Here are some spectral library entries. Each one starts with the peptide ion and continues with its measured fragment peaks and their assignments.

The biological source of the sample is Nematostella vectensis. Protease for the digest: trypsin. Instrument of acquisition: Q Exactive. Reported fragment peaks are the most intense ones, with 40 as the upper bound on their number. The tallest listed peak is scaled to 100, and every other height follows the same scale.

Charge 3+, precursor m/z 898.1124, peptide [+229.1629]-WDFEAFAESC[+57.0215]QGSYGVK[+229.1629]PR
Peak: 101.0709 / 9 immonium Q
Peak: 102.0549 / 10 immonium E
Peak: 110.0712 / 8
Peak: 120.0805 / 66 immonium F
Peak: 133.0428 / 17 immonium C(cam)
Peak: 136.0753 / 9 immonium Y
Peak: 175.1183 / 13 y(1)
Peak: 176.1589 / 20
Peak: 188.1589 / 12
Peak: 201.0860 / 8 int(EA)
Peak: 230.1693 / 100 whole tag
Peak: 248.1797 / 9
Peak: 272.1705 / 24 y(2)
Peak: 289.2060 / 10
Peak: 317.2010 / 24
Peak: 376.2741 / 21
Peak: 416.2481 / 13 b(1)
Peak: 531.2747 / 36 b(2)
Peak: 629.4275 / 12 y(3)
Peak: 678.3423 / 10 b(3)
Peak: 785.5161 / 18 y(5)
Peak: 807.3837 / 35 b(4)
Peak: 878.4206 / 62 b(5)
Peak: 948.5780 / 17 y(6)
Peak: 1025.4888 / 32 b(6)
Peak: 1035.6107 / 12 y(7)
Peak: 1092.6318 / 32 y(8)
Peak: 1096.5240 / 18 b(7)
Peak: 1220.6901 / 15 y(9)
Peak: 1225.5681 / 13 b(8)
Peak: 1267.5944 / 8
Peak: 1380.7231 / 11 y(10)
Peak: 1467.7518 / 29 y(11)
Peak: 1478.8223 / 34
Peak: 1596.7886 / 12 y(12)
Peak: 1637.8950 / 13
Peak: 1667.8293 / 10 y(13)
Peak: 2278.0693 / 8
Peak: 2535.1892 / 35
Peak: 2675.2961 / 15
Posterior probability: 99%

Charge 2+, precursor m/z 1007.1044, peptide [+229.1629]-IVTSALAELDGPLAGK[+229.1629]
Peak: 110.0714 / 18
Peak: 120.0807 / 11
Peak: 136.0756 / 5
Peak: 175.1186 / 11
Peak: 176.1593 / 14
Peak: 188.1593 / 6
Peak: 230.1697 / 100 whole tag
Peak: 315.2586 / 21 a(1)
Peak: 343.2534 / 43 b(1)
Peak: 376.2750 / 30 y(1)
Peak: 433.2964 / 29 y(2)
Peak: 442.3216 / 25 b(2)
Peak: 504.3328 / 18 y(3)
Peak: 536.3062 / 10
Peak: 543.3691 / 13 b(3)
Peak: 551.2550 / 5
Peak: 630.4014 / 15 b(4)
Peak: 673.4449 / 5 a(5)
Peak: 683.4271 / 6 b(5)-H2O
Peak: 701.4384 / 25 b(5)
Peak: 714.4692 / 11 y(5)
Peak: 758.4047 / 5
Peak: 771.4904 / 54 y(6)
Peak: 779.3676 / 5
Peak: 814.5215 / 20 b(6)
Peak: 864.4814 / 5
Peak: 878.4340 / 5
Peak: 885.5602 / 16 b(7)
Peak: 886.5169 / 6 y(7)
Peak: 906.4601 / 6
Peak: 998.6000 / 5
Peak: 1014.6019 / 12 b(8)
Peak: 1128.6440 / 6 y(9)
Peak: 1168.5573 / 17
Peak: 1199.6832 / 8 y(10)
Peak: 1239.5927 / 10
Peak: 1242.7103 / 12 b(10)
Peak: 1537.7560 / 5
Peak: 1572.8849 / 5
Peak: 1856.0817 / 6
Posterior probability: 99%

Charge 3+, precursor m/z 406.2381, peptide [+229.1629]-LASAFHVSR
Peak: 110.0711 / 100 immonium H
Peak: 112.0868 / 4 immonium R-NH3
Peak: 116.0703 / 2
Peak: 120.0805 / 76 immonium F
Peak: 157.1330 / 3
Peak: 158.0918 / 4 y(1)-NH3
Peak: 166.0606 / 2
Peak: 175.1183 / 23 y(1)
Peak: 187.1070 / 2 int(VS)
Peak: 209.1389 / 11 int(HV-CO)
Peak: 230.1693 / 8 whole tag
Peak: 237.1337 / 11 int(HV)
Peak: 245.1236 / 7 y(2)-NH3
Peak: 257.1386 / 2 int(FH-CO)
Peak: 262.1499 / 23 y(2)
Peak: 268.1064 / 2
Peak: 285.1333 / 6 int(FH)
Peak: 315.2580 / 4 a(1)
Peak: 343.2078 / 5 y(3)-H2O
Peak: 343.2528 / 12 b(1)
Peak: 361.2179 / 49 y(3)
Peak: 384.2014 / 2 int(FHV)
Peak: 386.2955 / 2 a(2)
Peak: 414.2897 / 15 b(2)
Peak: 473.3267 / 5 a(3)
Peak: 480.2660 / 2 y(4)-H2O
Peak: 481.2495 / 4 y(4)-NH3
Peak: 483.3114 / 10 b(3)-H2O
Peak: 498.2764 / 71 y(4)
Peak: 501.3215 / 40 b(3)
Peak: 544.3638 / 14 a(4)
Peak: 554.3481 / 9 b(4)-H2O
Peak: 571.3525 / 2
Peak: 572.3582 / 40 b(4)
Peak: 645.3441 / 12 y(5)
Peak: 691.4313 / 9 a(5)
Peak: 716.3794 / 2 y(6)
Peak: 719.4258 / 19 b(5)
Peak: 803.4133 / 4 y(7)
Peak: 874.4482 / 5 y(8)
Posterior probability: 99%

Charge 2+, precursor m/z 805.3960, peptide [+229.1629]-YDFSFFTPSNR
Peak: 110.0711 / 9
Peak: 112.0865 / 12 immonium R-NH3
Peak: 120.0805 / 45 immonium F
Peak: 136.0751 / 20 immonium Y
Peak: 175.1182 / 49 y(1)
Peak: 176.1589 / 15
Peak: 188.1587 / 15
Peak: 230.1692 / 100 whole tag
Peak: 272.1340 / 16 y(2)-NH3
Peak: 365.2370 / 17 a(1)
Peak: 376.2741 / 20
Peak: 393.2319 / 22 b(1)
Peak: 439.1915 / 10
Peak: 447.3110 / 17
Peak: 456.2184 / 34 y(4)-NH3
Peak: 473.2444 / 27 y(4)
Peak: 508.2585 / 71 b(2)
Peak: 655.3259 / 14 b(3)
Peak: 721.3588 / 10 y(6)
Peak: 742.3575 / 29 b(4)
Peak: 758.4000 / 25
Peak: 783.3791 / 24
Peak: 831.4889 / 13
Peak: 861.4305 / 14 a(5)
Peak: 868.4268 / 11 y(7)
Peak: 889.4249 / 40 b(5)
Peak: 921.4630 / 13
Peak: 955.4590 / 16 y(8)
Peak: 1008.4982 / 11 a(6)
Peak: 1036.4913 / 34 b(6)
Peak: 1102.5267 / 54 y(9)
Peak: 1119.5300 / 11 b(7)-H2O
Peak: 1137.5398 / 21 b(7)
Peak: 1217.5543 / 24 y(10)
Peak: 1380.6138 / 13
Peak: 1408.6224 / 10
Peak: 1434.6301 / 13
Peak: 1451.6509 / 37
Peak: 1452.6487 / 84
Peak: 1591.7649 / 16
Posterior probability: 99%

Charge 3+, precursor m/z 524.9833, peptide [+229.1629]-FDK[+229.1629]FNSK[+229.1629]
Peak: 110.0710 / 11
Peak: 120.0803 / 4 immonium F
Peak: 158.1351 / 9
Peak: 159.0907 / 3
Peak: 176.1587 / 13
Peak: 188.1586 / 9
Peak: 230.1689 / 65 whole tag
Peak: 248.1794 / 11
Peak: 343.2522 / 4
Peak: 349.2412 / 3 a(1)
Peak: 376.2737 / 15 y(1)
Peak: 377.2364 / 6 b(1)
Peak: 447.3106 / 5
Peak: 473.3264 / 3
Peak: 492.2632 / 18 b(2)
Peak: 493.3430 / 8
Peak: 518.3466 / 5
Peak: 577.3483 / 8 y(3)
Peak: 707.9045 / 48
Peak: 724.4159 / 6 y(4)
Peak: 849.5198 / 3 b(3)
Peak: 892.5450 / 7
Peak: 923.5482 / 4
Peak: 923.5786 / 3
Peak: 924.5445 / 7
Peak: 968.5925 / 4
Peak: 994.6157 / 3
Peak: 1039.5762 / 3
Peak: 1081.6713 / 17 y(5)
Peak: 1088.6289 / 6
Peak: 1110.6317 / 4 b(5)
Peak: 1186.6383 / 4
Peak: 1196.6970 / 8 y(6)
Peak: 1215.6737 / 8
Peak: 1239.6503 / 3
Peak: 1256.6771 / 11
Peak: 1343.7654 / 7
Peak: 1366.7535 / 4
Peak: 1397.7794 / 11
Peak: 1415.8018 / 100
Posterior probability: 99%